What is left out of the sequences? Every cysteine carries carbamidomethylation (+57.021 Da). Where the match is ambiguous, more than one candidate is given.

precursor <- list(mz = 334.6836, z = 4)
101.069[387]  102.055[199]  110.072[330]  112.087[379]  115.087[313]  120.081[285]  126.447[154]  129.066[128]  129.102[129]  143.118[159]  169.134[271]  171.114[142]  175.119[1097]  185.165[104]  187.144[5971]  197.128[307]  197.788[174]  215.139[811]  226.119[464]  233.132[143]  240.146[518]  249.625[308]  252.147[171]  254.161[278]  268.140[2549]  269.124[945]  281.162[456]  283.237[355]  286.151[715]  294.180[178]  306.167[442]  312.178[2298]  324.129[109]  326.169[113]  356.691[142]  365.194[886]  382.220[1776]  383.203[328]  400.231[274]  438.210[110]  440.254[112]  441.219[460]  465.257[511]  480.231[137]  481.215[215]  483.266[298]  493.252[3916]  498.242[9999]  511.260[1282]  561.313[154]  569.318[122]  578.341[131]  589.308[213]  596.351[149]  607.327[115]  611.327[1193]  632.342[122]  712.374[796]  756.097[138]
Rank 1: ERPQITIGEHR
Assignment confidence: 99%
Mods: none; Calculated monoisotopic mass: 1334.7055 Da; Error: -0.2 ppm; Intensity explained: 87%; Bond coverage: 9 of 10; Precursor neutral mass: 1334.705 Da; Residues the ladder does not order: E1-R2
Peaks accounted for: 102.055 (a1), 110.072 (Imm-H), 112.087 (Imm-R-NH3), 143.118 (int(IG-CO)), 171.114 (int(IG)), 175.119 (y1), 187.144 (int(IT-CO)), 197.128 (int(IT-H2O)), 215.139 (int(IT)), 226.119 (int(PQ)), 249.625 (y4^2), 254.161 (int(RP)), 268.140 (b2-H2O), 269.124 (b2-NH3), 286.151 (b2), 306.167 (y5^2), 312.178 (y2), 324.129 (int(GEH)), 356.691 (y6^2), 365.194 (b3-H2O), 382.220 (int(RPQ)), 383.203 (b3), 440.254 (int(PQIT)), 441.219 (y3), 480.231 (y4-H2O), 481.215 (y4-NH3), 483.266 (a4), 493.252 (b4-H2O), 498.242 (y4), 511.260 (b4), 611.327 (y5), 712.374 (y6)

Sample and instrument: Species: Sordaria macrospora. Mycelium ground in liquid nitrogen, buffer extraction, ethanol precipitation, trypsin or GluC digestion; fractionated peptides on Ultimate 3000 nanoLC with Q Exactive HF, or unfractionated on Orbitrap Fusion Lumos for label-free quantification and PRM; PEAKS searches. Experimental condition: strain: R19027 (wild type); genotype: wild type; genome: PRJNA391581; material: mycelium; time: 7 days; medium: BMM liquid medium; method: trypsin digestion, pH 8. Digested with trypsin.